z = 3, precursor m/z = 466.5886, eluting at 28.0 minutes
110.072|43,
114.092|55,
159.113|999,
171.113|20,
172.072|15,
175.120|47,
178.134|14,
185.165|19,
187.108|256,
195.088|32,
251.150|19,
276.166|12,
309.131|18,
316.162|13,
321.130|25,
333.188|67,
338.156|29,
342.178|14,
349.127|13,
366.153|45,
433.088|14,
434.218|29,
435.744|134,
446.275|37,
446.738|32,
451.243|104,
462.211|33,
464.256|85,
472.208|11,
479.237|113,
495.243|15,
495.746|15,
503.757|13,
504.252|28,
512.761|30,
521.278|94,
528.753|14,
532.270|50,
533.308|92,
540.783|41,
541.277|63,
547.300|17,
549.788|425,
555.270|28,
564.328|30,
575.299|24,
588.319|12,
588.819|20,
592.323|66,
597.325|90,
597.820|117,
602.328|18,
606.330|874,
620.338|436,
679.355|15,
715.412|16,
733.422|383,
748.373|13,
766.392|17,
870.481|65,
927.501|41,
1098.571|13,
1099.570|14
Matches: {"SVLGNGHLSSLGTR": "99%"}
Modified residues: none | Elemental formula: C58H100N20O20 | Calculated monoisotopic mass: 1396.7423 Da | Precursor mass error: +1.2 ppm | Matched intensity: 84% | Bond coverage: 12 of 13 | Protein match: Small ribosomal subunit protein uS5m (MRPS5, P82675) | Location: 42-55 | Species: Homo sapiens | Precursor neutral mass: 1396.744 Da | Order taken from the database: S1-V2
Peak identities:
- Imm-H, 110.072
- a2, 159.113
- internal-LG, 171.113
- internal-GN, 172.072
- y1, 175.120
- b2, 187.108
- internal-GH, 195.088
- internal-HL, 251.150
- y2, 276.166
- internal-NGH, 309.131
- y3-NH3, 316.162
- y3, 333.188
- internal-LGNG, 342.178
- internal-GNGH, 366.153
- y8^2, 435.744
- y4, 446.275
- y9^2, 464.256
- y10-NH3^2, 512.761
- y10^2, 521.278
- y5, 533.308
- y11-H2O^2, 540.783
- y11-NH3^2, 541.277
- y11^2, 549.788
- y12-H2O^2, 597.325
- y12-NH3^2, 597.820
- y6-H2O, 602.328
- y12^2, 606.330
- y6, 620.338
- y7-H2O, 715.412
- y7, 733.422
- y8, 870.481
- y9, 927.501
- y11, 1098.571
- y11+i, 1099.570

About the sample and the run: The sample comes from Homo sapiens. The digestion used trypsin. Fragmentation was done with HCD.